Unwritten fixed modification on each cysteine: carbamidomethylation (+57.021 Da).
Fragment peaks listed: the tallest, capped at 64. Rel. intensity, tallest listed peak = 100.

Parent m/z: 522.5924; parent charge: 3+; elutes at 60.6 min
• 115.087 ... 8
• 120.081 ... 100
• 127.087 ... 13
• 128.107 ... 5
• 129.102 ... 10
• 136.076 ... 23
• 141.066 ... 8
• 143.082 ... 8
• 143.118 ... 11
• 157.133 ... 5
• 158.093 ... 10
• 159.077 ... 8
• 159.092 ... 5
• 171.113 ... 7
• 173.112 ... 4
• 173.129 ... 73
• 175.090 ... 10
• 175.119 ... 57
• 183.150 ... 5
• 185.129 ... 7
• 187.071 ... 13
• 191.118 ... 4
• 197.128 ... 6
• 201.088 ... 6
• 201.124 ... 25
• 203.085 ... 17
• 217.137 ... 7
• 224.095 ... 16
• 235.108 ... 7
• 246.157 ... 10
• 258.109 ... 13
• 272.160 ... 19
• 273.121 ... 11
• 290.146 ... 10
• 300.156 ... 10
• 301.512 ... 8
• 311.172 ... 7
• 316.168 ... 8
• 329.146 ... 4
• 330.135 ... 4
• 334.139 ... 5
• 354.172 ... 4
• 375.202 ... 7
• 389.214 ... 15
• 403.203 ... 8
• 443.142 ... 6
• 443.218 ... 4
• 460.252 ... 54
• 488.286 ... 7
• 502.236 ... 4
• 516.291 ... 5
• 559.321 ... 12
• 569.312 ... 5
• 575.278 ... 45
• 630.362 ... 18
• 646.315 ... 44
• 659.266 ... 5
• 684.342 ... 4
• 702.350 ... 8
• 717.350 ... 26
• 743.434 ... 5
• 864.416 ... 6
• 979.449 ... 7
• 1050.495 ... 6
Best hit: TVAMLADFAADAVDR
Probability correct: 0.99
Modifications: none
Formula: C67H108N18O23S
Monoisotopic mass: 1564.7555 Da
Precursor mass error: -0.1 ppm
Explained intensity: 75%
Bond coverage: 13 of 14
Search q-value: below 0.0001
From protein: 3-hydroxyacyl-CoA dehydrogenase (OGH68_18865, A0ABY6I9E0)
Taxon: Streptomyces peucetius
Measured neutral mass: 1564.755 Da
Residues whose order the peaks leave open: T1-V2
Matched peaks:
• 115.087 ... 8 (int(AA-CO))
• 120.081 ... 100 (immonium F)
• 127.087 ... 13 (n/a)
• 128.107 ... 5 (n/a)
• 129.102 ... 10 (n/a)
• 136.076 ... 23 (n/a)
• 141.066 ... 8 (n/a)
• 143.082 ... 8 (int(AA))
• 143.118 ... 11 (int(VA-CO))
• 157.133 ... 5 (int(LA-CO))
• 158.093 ... 10 (y(1)-NH3)
• 159.077 ... 8 (int(AD-CO))
• 159.092 ... 5 (n/a)
• 171.113 ... 7 (int(VA))
• 173.112 ... 4 (n/a)
• 173.129 ... 73 (a(2))
• 175.090 ... 10 (int(AM-CO))
• 175.119 ... 57 (y(1))
• 183.150 ... 5 (n/a)
• 185.129 ... 7 (int(LA))
• 187.071 ... 13 (int(AD))
• 191.118 ... 4 (n/a)
• 197.128 ... 6 (n/a)
• 201.088 ... 6 (n/a)
• 201.124 ... 25 (b(2))
• 203.085 ... 17 (int(AM))
• 217.137 ... 7 (n/a)
• 224.095 ... 16 (n/a)
• 235.108 ... 7 (n/a)
• 246.157 ... 10 (n/a)
• 258.109 ... 13 (int(AAD))
• 272.160 ... 19 (b(3))
• 273.121 ... 11 (y(2)-NH3)
• 290.146 ... 10 (y(2))
• 300.156 ... 10 (int(LAD))
• 301.512 ... 8 (n/a)
• 311.172 ... 7 (n/a)
• 316.168 ... 8 (int(AML))
• 329.146 ... 4 (int(AADA))
• 330.135 ... 4 (n/a)
• 334.139 ... 5 (int(ADF))
• 354.172 ... 4 (n/a)
• 375.202 ... 7 (n/a)
• 389.214 ... 15 (y(3))
• 403.203 ... 8 (b(4))
• 443.142 ... 6 (n/a)
• 443.218 ... 4 (n/a)
• 460.252 ... 54 (y(4))
• 488.286 ... 7 (n/a)
• 502.236 ... 4 (n/a)
• 516.291 ... 5 (b(5))
• 559.321 ... 12 (n/a)
• 569.312 ... 5 (b(6)-H2O)
• 575.278 ... 45 (y(5))
• 630.362 ... 18 (n/a)
• 646.315 ... 44 (y(6))
• 659.266 ... 5 (n/a)
• 684.342 ... 4 (b(7)-H2O)
• 702.350 ... 8 (b(7))
• 717.350 ... 26 (y(7))
• 743.434 ... 5 (n/a)
• 864.416 ... 6 (y(8))
• 979.449 ... 7 (y(9))
• 1050.495 ... 6 (y(10))

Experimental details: This sample is of Streptomyces peucetius subsp. caesius origin. Peptides were generated by digestion with trypsin. Which instrument and fragmentation? Q Exactive HF and HCD.